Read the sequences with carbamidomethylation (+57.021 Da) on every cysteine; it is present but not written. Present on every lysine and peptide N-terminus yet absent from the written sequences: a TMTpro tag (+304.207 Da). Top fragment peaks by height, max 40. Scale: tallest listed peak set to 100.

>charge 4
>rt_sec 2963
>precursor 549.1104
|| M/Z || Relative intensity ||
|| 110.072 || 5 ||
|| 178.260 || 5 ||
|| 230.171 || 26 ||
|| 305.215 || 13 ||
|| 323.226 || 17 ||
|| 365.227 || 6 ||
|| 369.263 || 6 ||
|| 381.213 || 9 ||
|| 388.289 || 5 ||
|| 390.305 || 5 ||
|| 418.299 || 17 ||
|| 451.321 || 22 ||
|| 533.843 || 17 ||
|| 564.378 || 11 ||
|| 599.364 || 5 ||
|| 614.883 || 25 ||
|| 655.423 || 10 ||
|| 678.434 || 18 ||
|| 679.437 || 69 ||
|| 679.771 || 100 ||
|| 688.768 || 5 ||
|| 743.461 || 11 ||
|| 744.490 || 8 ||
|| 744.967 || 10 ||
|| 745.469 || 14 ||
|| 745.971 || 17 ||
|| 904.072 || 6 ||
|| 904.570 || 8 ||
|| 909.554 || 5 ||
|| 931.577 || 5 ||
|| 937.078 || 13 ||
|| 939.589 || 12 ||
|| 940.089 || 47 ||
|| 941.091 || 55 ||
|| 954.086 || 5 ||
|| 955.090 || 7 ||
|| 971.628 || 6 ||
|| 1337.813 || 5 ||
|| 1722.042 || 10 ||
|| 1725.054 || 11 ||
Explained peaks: 451.321 -> y1, 564.378 -> y4 2+, 678.434 -> y6 2+, 369.263 -> b1 2+, 533.843 -> b4 2+, 599.364 -> b5 2+, 305.215 -> cleaved tag
Leading candidate: KTLDMIKK
Conf.: fairly high, 90%
Other candidates: none found
Modified residues: only the fixed ones; Mass error: +2.4 ppm; Cleavages seen: 5 of 7; Protein's organism: Mus musculus; Residues whose order the peaks leave open: L3-D4, I6-K7

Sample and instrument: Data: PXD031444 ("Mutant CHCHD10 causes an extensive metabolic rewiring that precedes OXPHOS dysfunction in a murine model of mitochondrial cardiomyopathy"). In terms of species, the sample is from Mus musculus. Conditions of this sample: material: heart. The enzyme used for digestion was trypsin. Mass spectrometer Orbitrap Fusion Lumos, fragmentation HCD.